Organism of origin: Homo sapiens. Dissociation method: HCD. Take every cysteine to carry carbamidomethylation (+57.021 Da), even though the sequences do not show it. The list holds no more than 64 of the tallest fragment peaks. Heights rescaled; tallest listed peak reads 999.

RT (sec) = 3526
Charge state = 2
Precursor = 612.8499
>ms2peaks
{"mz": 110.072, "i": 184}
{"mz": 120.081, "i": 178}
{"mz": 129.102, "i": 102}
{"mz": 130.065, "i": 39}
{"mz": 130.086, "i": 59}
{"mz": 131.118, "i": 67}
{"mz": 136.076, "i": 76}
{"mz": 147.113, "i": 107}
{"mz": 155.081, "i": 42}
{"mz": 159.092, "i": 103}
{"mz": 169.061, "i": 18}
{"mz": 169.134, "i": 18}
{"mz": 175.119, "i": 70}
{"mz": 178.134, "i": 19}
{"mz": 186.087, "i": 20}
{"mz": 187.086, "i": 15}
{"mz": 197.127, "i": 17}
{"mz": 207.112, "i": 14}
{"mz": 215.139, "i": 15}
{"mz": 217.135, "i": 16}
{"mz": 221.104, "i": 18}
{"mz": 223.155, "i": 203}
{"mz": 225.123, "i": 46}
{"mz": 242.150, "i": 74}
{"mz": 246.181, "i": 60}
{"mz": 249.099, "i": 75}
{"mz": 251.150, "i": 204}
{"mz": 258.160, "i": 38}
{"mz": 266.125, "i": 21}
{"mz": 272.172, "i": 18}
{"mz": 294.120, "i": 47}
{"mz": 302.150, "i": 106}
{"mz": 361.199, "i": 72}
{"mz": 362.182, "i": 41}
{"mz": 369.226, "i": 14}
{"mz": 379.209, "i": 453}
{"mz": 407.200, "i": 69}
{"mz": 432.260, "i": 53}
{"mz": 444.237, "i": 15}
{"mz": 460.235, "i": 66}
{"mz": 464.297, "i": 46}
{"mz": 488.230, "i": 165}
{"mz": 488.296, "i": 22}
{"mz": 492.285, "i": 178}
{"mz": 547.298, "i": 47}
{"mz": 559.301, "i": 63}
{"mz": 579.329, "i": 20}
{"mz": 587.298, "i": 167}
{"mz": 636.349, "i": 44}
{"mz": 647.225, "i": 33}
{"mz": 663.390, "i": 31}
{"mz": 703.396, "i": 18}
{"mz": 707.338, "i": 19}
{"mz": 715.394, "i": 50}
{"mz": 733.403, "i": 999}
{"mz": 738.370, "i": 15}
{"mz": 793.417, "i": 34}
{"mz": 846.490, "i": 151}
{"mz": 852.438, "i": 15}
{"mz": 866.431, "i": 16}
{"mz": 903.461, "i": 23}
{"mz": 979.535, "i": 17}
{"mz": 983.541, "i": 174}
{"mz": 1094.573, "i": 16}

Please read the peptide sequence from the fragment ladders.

Precursor neutral mass is 1223.685 Da (m/z 612.8499, charge state 2+).

The y ladder begins at 19.018 (water plus a proton) and is read from the C-terminus:
y1 147.113: +128.095 = K
y2 246.181: +99.068 = V
y3 432.260: +186.079 = W
y4 579.329: +147.069 = F
y5 636.349: +57.020 = G
y6 733.403: +97.054 = P
y7 846.490: +113.087 = L/I
y8 983.541: +137.051 = H
Step from the final y ion to the whole peptide (MH+): 241.15 = tentatively L/I + Q, order unknown

b ions read from the N-terminal end; the starting point is a proton (1.007):
b2 242.150: +241.143 = tentatively L/I + Q, order unknown
b3 379.209: +137.059 = H

That gives {241.143}HLPGFWVK; these steps do not settle the rest. I and L are not distinguished.

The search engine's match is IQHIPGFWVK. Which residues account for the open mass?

241.143 = IQ (calculated 241.143)
Its calculated mass is 1223.682 Da, and the precursor gives 1223.685.

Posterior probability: 0.99
Labelled peaks: y1 = 147.113; y2 = 246.181; y3 = 432.260; y4 = 579.329; y5 = 636.349; y6 = 733.403; y7 = 846.490; y8 = 983.541; b2 = 242.150; b3 = 379.209; y1-H2O = 129.102; y1-NH3 = 130.086; y9-NH3 = 1094.573; b2-NH3 = 225.123; b3-H2O = 361.199; b3-NH3 = 362.182; internal PG = 155.081; internal HI-CO = 223.155; internal HI = 251.150; internal QH = 266.125; internal PGF = 302.150; internal PGFW = 488.230; internal PGFWV = 587.298; immonium H = 110.072; immonium F = 120.081; immonium W = 159.092